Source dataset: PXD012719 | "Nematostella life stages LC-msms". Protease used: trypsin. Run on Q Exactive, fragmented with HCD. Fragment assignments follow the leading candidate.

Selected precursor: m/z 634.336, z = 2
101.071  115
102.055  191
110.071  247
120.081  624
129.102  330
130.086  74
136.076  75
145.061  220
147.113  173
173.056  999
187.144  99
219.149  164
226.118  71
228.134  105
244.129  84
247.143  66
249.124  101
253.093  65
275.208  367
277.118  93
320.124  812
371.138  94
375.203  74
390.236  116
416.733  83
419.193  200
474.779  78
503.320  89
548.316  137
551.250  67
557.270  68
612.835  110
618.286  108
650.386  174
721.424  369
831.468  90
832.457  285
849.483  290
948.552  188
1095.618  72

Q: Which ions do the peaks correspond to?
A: 101.07 = Imm-Q; 102.06 = Imm-E; 120.08 = Imm-F; 129.10 = y1-H2O; 130.09 = y1-NH3; 145.06 = a1; 147.11 = y1; 173.06 = b1; 219.15 = internal FV-CO; 228.13 = internal VQ; 244.13 = internal DK; 247.14 = internal FV; 275.21 = y2; 320.12 = b2; 375.20 = internal FVQ; 390.24 = y3; 416.73 = y7-NH3++; 419.19 = b3; 474.78 = y8++; 503.32 = y4; 548.32 = y9++; 618.29 = b5; 650.39 = y5; 721.42 = y6; 831.47 = y7-H2O; 832.46 = y7-NH3; 849.48 = y7; 948.55 = y8; 1095.62 = y9

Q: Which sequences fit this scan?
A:
1. (+43.01)-EFVQAFLDKK | 0.90

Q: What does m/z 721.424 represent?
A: The ion observed at m/z 721.424 is y6. It represents the last 6 residues (AFLDKK), charge 1+.

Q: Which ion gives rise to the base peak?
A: At m/z 173.056 the ion is b1, which denotes the first residue (E), charge 1+.